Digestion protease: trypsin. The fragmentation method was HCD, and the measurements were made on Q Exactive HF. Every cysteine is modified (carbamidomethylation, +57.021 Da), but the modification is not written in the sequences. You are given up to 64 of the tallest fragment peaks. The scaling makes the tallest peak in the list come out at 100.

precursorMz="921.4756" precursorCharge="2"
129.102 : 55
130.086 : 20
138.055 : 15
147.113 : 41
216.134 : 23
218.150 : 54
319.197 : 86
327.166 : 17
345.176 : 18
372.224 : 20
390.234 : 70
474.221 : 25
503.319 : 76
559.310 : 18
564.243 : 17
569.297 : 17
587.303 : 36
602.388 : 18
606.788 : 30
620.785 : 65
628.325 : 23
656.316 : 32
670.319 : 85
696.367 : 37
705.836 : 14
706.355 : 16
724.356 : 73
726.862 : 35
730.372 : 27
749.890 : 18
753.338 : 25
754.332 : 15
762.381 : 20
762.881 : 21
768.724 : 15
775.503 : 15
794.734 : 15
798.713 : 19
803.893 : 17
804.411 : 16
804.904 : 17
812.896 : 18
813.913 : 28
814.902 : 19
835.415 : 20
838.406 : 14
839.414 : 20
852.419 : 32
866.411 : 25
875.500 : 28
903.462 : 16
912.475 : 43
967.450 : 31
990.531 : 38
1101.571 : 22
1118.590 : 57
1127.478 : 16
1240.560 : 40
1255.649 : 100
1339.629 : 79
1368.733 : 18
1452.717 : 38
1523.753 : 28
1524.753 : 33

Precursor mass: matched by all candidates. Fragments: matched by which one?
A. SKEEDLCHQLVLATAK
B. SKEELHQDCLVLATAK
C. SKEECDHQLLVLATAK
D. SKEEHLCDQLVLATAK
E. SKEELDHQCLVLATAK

SKEELHQDCLVLATAK, choice B.

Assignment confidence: 99%
Ions assigned:
147.113  y1
218.150  y2
319.197  y3
390.234  y4
503.319  y5
602.388  y6
875.500  y8
990.531  y9
1118.590  y10
1255.649  y11
628.325  y11++
1368.733  y12
813.913  y14++
216.134  b2
345.176  b3
474.221  b4
587.303  b5
724.356  b6
852.419  b7
967.450  b8
1127.478  b9
564.243  b9++
1240.560  b10
620.785  b10++
1339.629  b11
670.319  b11++
1452.717  b12
726.862  b12++
1523.753  b13
762.381  b13++
812.896  b14++
129.102  y1-H2O
130.086  y1-NH3
372.224  y4-H2O
1101.571  y10-NH3
804.904  y14-H2O++
327.166  b3-H2O
569.297  b5-H2O
706.355  b6-H2O
803.893  b14-H2O++
839.414  b15-H2O++
559.310  a5
696.367  a6
912.475  p-H2O++
762.881  b13++ isotope
1524.753  b13 isotope